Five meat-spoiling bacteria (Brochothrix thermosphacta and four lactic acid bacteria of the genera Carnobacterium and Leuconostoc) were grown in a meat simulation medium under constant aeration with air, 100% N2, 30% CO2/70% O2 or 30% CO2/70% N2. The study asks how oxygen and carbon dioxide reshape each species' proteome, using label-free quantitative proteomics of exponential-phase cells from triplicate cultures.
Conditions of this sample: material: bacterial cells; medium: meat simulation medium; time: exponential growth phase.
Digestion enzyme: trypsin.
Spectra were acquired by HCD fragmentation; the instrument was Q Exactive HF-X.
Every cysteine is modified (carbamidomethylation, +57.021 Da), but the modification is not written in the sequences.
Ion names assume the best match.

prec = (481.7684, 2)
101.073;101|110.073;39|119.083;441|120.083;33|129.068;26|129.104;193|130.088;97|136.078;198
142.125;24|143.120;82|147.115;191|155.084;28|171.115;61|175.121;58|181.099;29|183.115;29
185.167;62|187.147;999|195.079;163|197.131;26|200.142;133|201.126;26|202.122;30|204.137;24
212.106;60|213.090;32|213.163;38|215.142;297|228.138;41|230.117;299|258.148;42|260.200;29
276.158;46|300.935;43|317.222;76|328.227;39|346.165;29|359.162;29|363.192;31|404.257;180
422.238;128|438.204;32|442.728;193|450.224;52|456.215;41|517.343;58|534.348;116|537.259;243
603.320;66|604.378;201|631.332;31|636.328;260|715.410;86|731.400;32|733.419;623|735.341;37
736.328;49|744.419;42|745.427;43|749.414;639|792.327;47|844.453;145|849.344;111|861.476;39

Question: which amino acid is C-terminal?
The residue is lysine (K).

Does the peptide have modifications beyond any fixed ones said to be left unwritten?
Nope.

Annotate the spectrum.
immonium Q 101.073
y1-H2O 129.104
y1-NH3 130.088
y1 147.115
a2 202.122
b2-H2O 212.106
b2-NH3 213.090
b2 230.117
internal ISG 258.148
y2 260.200
y3 317.222
b3 359.162
y4 404.257
y8-H2O^2 422.238
y5 517.343
y6 604.378
y7-H2O 715.410
y7 733.419
y8-NH3 844.453
y8 861.476

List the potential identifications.
TQESISGIK, probability 0.99

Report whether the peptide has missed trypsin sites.
There are none.

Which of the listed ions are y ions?
y1, y2, y3, y4, y5, y6, y7 and y8.

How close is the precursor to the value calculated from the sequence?
Taking 481.7613 as the calculated m/z, the error equals +14.8 ppm.